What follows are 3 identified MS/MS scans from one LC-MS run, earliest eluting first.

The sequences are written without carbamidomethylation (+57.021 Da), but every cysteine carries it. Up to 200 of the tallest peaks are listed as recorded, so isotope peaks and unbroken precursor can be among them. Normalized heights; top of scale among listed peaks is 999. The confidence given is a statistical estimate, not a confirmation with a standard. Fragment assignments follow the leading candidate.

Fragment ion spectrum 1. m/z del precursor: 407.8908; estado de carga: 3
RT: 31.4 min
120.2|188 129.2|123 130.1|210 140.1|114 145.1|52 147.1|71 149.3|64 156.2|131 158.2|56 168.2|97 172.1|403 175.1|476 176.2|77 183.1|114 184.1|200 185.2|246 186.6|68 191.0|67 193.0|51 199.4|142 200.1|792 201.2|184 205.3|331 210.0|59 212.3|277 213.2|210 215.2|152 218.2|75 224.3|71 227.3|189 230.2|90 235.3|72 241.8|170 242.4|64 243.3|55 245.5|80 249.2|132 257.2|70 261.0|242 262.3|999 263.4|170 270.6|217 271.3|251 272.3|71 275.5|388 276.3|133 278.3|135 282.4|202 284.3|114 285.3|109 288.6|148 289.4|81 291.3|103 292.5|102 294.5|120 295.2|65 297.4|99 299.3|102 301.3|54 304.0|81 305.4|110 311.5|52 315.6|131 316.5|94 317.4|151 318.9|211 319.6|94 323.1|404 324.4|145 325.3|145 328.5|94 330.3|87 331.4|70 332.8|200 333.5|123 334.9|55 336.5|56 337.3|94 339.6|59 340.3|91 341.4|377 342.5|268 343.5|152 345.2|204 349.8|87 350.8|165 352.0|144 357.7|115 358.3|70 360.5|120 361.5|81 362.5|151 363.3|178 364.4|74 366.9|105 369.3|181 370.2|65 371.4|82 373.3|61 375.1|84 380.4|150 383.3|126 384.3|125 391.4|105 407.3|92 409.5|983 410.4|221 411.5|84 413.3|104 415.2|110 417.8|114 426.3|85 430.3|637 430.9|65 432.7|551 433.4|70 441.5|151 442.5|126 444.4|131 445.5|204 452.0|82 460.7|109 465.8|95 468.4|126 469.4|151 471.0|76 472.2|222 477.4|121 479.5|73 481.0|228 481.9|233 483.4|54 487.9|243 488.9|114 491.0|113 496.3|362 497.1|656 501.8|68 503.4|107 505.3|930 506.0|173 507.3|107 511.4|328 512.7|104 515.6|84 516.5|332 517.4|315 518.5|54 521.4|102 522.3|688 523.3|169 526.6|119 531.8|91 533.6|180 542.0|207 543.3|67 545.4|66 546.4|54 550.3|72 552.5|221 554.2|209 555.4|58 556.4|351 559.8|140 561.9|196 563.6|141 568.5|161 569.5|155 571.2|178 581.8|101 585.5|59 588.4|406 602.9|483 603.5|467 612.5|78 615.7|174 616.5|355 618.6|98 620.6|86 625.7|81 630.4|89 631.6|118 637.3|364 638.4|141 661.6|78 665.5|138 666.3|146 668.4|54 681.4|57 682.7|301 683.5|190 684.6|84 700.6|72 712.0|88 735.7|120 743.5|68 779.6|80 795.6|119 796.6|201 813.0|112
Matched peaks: 262.3: y2 | 522.3: y4 | 497.1: y8^2 | 432.7: y7^2 | 175.1: y1 | 637.3: y5 | 205.3: y3^2 | 120.2: immonium F | 523.3: y4 M+1 | 350.8: b6^2 | 638.4: y5 M+1 | 230.2: b2 | 358.3: b3
Best candidate: QTQKVN[Deamidated]LFSR
Probability: 0.85
Lower-ranked matches: Q[Deamidated]TQKVNLFSR (prob. 0.05)
Localization is not certain.
Protein match: Thioredoxin domain-containing protein 8 (TXNDC8, A0A8D0J108); Protein positions: 82-91; Taxon: Sus scrofa; Precursor neutral mass: 1220.651 Da; Order taken from the database: Q1-T2, K4-V5

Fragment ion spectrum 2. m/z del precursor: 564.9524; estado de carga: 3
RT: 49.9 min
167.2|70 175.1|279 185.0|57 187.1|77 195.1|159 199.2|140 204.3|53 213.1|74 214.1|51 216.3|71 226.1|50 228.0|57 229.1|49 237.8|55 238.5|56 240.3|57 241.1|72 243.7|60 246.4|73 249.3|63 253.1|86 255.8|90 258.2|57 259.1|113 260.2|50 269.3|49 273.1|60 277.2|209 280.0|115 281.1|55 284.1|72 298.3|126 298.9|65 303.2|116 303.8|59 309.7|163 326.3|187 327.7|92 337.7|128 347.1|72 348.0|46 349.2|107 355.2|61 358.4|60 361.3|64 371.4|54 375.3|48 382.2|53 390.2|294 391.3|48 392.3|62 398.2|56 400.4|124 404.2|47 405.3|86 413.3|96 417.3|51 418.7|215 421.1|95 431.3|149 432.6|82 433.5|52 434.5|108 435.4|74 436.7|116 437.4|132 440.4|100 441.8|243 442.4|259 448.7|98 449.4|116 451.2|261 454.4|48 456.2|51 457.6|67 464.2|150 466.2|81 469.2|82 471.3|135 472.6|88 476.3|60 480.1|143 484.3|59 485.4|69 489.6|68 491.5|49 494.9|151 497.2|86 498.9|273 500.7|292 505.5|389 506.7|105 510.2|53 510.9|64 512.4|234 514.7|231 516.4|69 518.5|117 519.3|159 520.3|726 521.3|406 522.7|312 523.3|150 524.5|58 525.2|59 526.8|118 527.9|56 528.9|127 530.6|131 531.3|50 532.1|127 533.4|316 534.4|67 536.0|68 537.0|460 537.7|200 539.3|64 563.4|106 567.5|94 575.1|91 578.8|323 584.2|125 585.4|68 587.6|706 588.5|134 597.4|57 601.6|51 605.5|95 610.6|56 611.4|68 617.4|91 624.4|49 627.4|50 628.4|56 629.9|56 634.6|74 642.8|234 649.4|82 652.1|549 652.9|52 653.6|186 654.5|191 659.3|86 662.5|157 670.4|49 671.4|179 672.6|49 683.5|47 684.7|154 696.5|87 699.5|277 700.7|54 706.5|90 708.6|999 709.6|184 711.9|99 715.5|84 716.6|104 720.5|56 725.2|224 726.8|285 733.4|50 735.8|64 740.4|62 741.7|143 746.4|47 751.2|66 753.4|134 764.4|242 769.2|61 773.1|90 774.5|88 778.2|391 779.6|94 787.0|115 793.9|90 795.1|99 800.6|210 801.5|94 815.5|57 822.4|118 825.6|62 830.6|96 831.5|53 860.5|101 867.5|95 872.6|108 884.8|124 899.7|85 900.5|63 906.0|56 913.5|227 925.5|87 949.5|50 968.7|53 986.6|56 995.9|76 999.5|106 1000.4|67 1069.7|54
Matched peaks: 708.6: y11^2 | 587.6: y9^2 | 652.1: y10^2 | 522.7: y8^2 | 390.2: b3 | 175.1: y1 | 277.2: b2 | 519.3: b4 | 431.3: y3 | 303.2: y2 | 617.4: y4 | 773.1: y12^2 | 391.3: b3 M+1
Best candidate: M[Oxidation]ELEETINVWKQR isolated at M+1
Probability: 0.99
Precursor neutral mass: 1691.835 Da (M+1 peak); Order taken from the database: T6-V9

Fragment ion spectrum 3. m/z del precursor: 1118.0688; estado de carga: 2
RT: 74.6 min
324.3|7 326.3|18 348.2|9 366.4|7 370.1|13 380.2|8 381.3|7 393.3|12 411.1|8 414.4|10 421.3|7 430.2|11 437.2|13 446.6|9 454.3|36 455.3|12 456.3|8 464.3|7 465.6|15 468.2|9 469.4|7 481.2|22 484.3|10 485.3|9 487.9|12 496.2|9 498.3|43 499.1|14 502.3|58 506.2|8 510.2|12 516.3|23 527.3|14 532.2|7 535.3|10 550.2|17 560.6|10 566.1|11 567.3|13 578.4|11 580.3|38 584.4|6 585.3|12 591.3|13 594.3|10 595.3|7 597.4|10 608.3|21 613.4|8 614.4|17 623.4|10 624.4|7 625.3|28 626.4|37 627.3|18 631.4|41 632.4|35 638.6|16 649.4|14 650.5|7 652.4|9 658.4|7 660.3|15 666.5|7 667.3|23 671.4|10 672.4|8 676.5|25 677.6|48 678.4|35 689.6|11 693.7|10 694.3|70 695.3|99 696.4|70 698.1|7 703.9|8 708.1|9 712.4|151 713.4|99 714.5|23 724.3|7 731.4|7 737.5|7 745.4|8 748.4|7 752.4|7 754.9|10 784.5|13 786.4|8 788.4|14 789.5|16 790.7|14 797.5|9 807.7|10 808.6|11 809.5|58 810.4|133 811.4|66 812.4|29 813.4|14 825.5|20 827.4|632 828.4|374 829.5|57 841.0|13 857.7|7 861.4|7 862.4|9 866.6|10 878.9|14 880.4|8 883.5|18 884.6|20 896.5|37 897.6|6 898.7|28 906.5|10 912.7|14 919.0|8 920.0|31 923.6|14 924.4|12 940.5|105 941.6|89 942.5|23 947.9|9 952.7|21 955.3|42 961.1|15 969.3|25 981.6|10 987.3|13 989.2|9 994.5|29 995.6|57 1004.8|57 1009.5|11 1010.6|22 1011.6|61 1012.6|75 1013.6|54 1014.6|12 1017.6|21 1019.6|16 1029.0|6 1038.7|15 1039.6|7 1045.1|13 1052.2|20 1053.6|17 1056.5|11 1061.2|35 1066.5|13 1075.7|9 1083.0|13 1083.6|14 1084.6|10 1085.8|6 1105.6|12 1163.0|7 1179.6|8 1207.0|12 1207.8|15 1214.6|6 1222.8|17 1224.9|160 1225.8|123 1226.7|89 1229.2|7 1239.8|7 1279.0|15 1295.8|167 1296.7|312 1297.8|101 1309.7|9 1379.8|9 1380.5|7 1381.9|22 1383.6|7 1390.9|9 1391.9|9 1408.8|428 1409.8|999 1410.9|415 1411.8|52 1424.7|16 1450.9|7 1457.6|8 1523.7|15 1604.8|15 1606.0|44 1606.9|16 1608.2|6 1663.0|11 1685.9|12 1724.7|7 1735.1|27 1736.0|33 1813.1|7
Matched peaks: 827.4: y8 | 1408.8: b13 | 828.4: y8 M+1 | 1295.8: b12 | 1224.9: b11 | 712.4: y7-H2O | 810.4: y8-NH3 | 1225.8: b11 M+1 | 940.5: y9 | 695.3: b6-H2O | 1012.6: b9 | 811.4: y8-NH3 M+1 | 1011.6: y10 | 502.3: y5 | 809.5: y8-H2O | 1013.6: b9 M+1 | 631.4: y6 | 812.4: b7 | 813.4: b7 M+1
Best candidate: SVHPYEVAEVIALPVEQGNSP
Probability: 0.90
Protein match: Protein CutA (CUTA, A0A8D0JKC2); Protein positions: 162-182; Taxon: Sus scrofa; Precursor neutral mass: 2234.123 Da; Order taken from the database: S1-V7, A8-E9, V10-I11, P14-V15, Q17-P21

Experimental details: Species of origin: Sus scrofa domesticus. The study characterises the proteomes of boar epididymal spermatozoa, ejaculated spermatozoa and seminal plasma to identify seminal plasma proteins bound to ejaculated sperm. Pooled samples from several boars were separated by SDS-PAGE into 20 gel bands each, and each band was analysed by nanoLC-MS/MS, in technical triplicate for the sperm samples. The sample: strain: Pietrain; material: epididymal spermatozoa; health: mature fertile; fraction: gel band 18; extract: SDS extraction, SDS-PAGE in-gel tryptic digest. Digested with trypsin. The fragmentation method was CID, and the measurements were made on LTQ Orbitrap Velos. Fragments were measured at unit resolution, so match them within 0.5 m/z.